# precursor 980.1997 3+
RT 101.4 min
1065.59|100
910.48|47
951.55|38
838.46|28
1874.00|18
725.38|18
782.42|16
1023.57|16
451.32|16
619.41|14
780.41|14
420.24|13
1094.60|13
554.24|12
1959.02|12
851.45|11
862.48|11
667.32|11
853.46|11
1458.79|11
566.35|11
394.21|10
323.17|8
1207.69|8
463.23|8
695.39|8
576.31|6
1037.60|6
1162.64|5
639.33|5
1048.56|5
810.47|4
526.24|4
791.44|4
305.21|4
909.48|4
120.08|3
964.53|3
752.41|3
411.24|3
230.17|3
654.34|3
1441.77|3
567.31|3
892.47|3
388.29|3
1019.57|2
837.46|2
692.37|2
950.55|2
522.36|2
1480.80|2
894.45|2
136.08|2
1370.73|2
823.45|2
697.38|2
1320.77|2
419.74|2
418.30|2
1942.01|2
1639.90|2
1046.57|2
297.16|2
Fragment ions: y1 +K[+304.2071] (451.32) | y2 +D (566.35) | y3 +E (695.39) | y4 +S (782.42) | y5 +A (853.46) | y6 +G (910.48) | y7 +I (1023.57) | y8 +A (1094.60) | y9 +L (1207.69) | y10 +I (1320.77) | y11 +C[+57.0215] (1480.80) | y15 (1874.00) | b1 +[+304.2071]-N[+0.9840] (420.24) | b2 +F (567.31) | b3 +S (654.34) | b4 +A (725.38) | b5 +I (838.46) | b6 +I (951.55) | b7 +N (1065.59) | b8 +P (1162.64) | b11 +PQA (1458.79) | y6-H2O (892.47) | b7-NH3 (1048.56) | b10-NH3 (1370.73) | b11-NH3 (1441.77) | a4 (697.38) | a5 (810.47) | a7 (1037.60) | int(PQA) (297.16) | int(PPQ) (323.17) | int(PPQA) (394.21) | int(PPQAC[+57.0215]) (554.24) | int(PPQAC[+57.0215]I) (667.32) | immonium F (120.08) | intact tag (305.21)
Candidates, best first:
#1 [+304.2071]-N[+0.9840]FSAIINPPQAC[+57.0215]ILAIGASEDK[+304.2071] [firm, 99%]
Elemental formula: C118[13C]14H214N28[15N]4O40S; Theoretical neutral mass: 2937.5767 Da; Cleavages seen: 19 of 21; From protein: Dihydrolipoyllysine-residue acetyltransferase component of pyruvate dehydrogenase complex, mitochondrial (Dlat, P08461); Protein positions: 560-581; Protein's organism: Rattus norvegicus; Precursor neutral mass: 2937.577 Da; Residues the ladder does not order: P9-A11

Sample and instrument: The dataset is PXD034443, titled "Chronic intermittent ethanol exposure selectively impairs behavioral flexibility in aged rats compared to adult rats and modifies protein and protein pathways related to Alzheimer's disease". Derived from Rattus norvegicus. Conditions of this sample: material: hippocampus; time: young adult (8 weeks old at start); tmt mix: ethanol gavage and water gavage rats; fraction: 11. Digestion enzyme: trypsin. Which instrument? Q Exactive HF.